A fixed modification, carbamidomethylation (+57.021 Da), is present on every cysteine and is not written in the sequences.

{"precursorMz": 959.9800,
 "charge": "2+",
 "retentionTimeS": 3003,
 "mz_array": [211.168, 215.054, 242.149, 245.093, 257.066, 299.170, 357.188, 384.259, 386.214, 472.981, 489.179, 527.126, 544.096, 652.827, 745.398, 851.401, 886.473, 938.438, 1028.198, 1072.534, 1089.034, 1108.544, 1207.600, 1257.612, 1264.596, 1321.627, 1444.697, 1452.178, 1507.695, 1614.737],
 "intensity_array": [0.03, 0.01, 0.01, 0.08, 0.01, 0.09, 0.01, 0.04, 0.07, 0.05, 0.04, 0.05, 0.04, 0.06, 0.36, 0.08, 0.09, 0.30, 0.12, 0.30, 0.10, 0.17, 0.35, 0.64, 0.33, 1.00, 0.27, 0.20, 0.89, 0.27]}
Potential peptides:
1) IQGLWGGSDIM(+15.99)PYVGRPG	90%
Molecular formula: C86H131N23O25S; Calculated monoisotopic mass: 1917.9407 Da; Bond coverage: 7 of 17; Neutral mass: 1917.945 Da; Order not fixed by the main ion series: I1-Q2, G7-M11, P12-V14, G15-G18
Identified fragments: 1321.63 y13, 1507.70 y14, 1257.61 y13-64, 745.40 y7, 1207.60 b12-64, 1264.60 y12, 299.17 b3, 245.09 M(+15.99)P internal, 386.21 y4, 242.15 b2

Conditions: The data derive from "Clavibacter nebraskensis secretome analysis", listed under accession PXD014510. The sample was sourced from Clavibacter nebraskensis NCPPB 2581. Secretomes of a highly aggressive and a weakly aggressive Clavibacter nebraskensis strain were compared after growth in host (corn) and non-host (tomato) xylem sap. The design crosses two strains with two xylem sap media, with biological replicates, analysed by bottom-up proteomics. Protein cleavage by trypsin. For these measurements the instrument was Q Exactive.